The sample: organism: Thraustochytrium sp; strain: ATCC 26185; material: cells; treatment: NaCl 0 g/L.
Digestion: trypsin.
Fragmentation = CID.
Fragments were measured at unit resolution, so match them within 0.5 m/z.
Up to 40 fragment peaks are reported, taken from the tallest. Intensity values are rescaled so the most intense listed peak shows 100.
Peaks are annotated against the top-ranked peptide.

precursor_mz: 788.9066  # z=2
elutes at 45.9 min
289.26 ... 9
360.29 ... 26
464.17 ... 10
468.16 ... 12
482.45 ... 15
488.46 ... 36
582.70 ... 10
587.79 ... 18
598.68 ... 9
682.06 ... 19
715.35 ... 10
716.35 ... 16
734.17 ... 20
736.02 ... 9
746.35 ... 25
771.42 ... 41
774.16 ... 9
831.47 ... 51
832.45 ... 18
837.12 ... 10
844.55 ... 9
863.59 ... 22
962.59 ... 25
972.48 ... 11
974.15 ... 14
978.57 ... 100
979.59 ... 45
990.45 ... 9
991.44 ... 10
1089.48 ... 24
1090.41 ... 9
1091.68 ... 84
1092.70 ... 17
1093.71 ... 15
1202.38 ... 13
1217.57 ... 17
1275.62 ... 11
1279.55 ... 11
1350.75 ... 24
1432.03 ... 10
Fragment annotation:
* 289.26 = y3+
* 360.29 = y4+
* 488.46 = y5+
* 716.35 = y7+
* 831.47 = y8+
* 978.57 = y9+
* 1091.68 = y10+
* 746.35 = b7+
* 990.45 = b9+
* 1089.48 = b10+
* 1217.57 = b11+
* 468.16 = b5-H2O+
* 972.48 = b9-H2O+
* 962.59 = a9+
* 832.45 = y8+ M+1
* 979.59 = y9+ M+1
* 1090.41 = b10+ M+1
* 1092.70 = y10+ M+1
Potential peptides:
  LASDVLFDEVQAGGR, firm
Mods: none
Molecular formula: C68H109N19O24
Share of listed intensity explained: 63%
Precursor neutral mass: 1575.799 Da